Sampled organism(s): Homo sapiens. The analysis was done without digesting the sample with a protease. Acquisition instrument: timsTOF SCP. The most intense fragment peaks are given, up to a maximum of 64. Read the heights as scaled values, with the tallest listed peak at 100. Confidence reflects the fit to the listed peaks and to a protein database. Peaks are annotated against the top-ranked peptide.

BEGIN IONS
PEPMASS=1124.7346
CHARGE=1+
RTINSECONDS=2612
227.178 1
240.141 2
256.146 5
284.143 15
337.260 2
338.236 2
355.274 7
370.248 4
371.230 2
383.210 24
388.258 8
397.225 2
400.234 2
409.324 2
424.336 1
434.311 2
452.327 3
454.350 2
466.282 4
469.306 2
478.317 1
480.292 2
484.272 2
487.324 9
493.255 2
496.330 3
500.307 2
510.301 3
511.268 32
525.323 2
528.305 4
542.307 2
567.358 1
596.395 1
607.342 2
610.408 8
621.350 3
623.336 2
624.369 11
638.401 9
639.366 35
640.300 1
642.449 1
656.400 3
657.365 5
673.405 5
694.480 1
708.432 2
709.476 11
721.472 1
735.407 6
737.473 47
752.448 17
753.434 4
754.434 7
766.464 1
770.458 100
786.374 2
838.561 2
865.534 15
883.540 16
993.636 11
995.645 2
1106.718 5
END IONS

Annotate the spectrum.
y3 +QKI at 388.258; y4 +V at 487.324; y5 +W at 673.405; y6 +P at 770.458; y7 +I at 883.540; b3 +KLI at 355.274; b4 +P at 452.327; b5 +W at 638.401; b6 +V at 737.473; b7 +Q at 865.534; b8 +K at 993.636; y3-H2O at 370.248; y6-NH3 at 753.434; b4-H2O at 434.311; a4 at 424.336; a5 at 610.408; a6 at 709.476; parent-H2O at 1106.718; internal LI at 227.178; internal PW-CO at 256.146; internal PW at 284.143; internal PWV at 383.210; internal IPW at 397.225; internal LIPW at 510.301; internal PWVQ at 511.268; internal WVQK at 542.307; internal PWVQK at 639.366

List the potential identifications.
#1 KLIPWVQKI - 0.99

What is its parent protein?
Chymotrypsinogen B2 (CTRB2, Q6GPI1), residues 251 to 259 (shared; other genes: 1).

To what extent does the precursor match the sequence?
Theory gives m/z 1124.7190; the error is then +13.8 ppm.

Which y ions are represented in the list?
y3, y4, y5, y6 and y7.

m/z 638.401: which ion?
The peak at m/z 638.401 is the ion b5, which here means the first 5 residues (KLIPW), charge 1+.